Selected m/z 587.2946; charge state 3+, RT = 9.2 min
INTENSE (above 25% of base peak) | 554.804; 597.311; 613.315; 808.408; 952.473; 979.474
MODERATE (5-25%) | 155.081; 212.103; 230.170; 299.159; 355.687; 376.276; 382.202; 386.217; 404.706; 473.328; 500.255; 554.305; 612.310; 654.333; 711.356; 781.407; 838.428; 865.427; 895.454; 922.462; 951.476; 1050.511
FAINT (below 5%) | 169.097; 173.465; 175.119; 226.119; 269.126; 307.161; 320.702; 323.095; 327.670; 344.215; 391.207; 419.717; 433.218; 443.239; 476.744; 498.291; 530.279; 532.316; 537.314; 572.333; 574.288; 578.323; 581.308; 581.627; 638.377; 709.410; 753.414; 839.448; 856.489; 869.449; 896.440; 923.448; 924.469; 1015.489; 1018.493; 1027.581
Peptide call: [TMT6plex]-GGPGDPAGGGPGGPGGPGGR
Reliability: 99%
Mods: a TMT 6/10/11-plex tag on the N-terminus; Chemical formula: C70[13C]4H115N24[15N]O25; Calculated monoisotopic mass: 1758.8600 Da; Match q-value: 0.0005; Species: Chlamydomonas reinhardtii; Precursor neutral mass: 1758.862 Da; Residues whose order the peaks leave open: G1-G2, P3-G4, P17-G19
Ions assigned: 155.081 int. GP, 169.097 int. PA, 175.119 y1, 212.103 int. GPG, 226.119 int. PAG, 230.170 whole tag, 269.126 int. GGGP, 299.159 y7++, 327.670 y8++, 344.215 b2, 386.217 y4, 404.706 y10++, 433.218 y11++, 443.239 y5, 498.291 b4, 500.255 y6, 574.288 y15++, 581.627 parent-NH3+++, 597.311 y7, 613.315 b5, 654.333 y8, 711.356 y9, 753.414 a7, 781.407 b7, 808.408 y10, 838.428 b8, 865.427 y11, 895.454 b9, 922.462 y12, 952.473 b10, 979.474 y13, 1050.511 y14

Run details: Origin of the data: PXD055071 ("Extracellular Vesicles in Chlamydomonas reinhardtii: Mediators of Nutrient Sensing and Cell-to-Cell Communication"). The sample was prepared from Chlamydomonas reinhardtii. Proteins were cut into peptides with trypsin. Instrument: Orbitrap Fusion, HCD.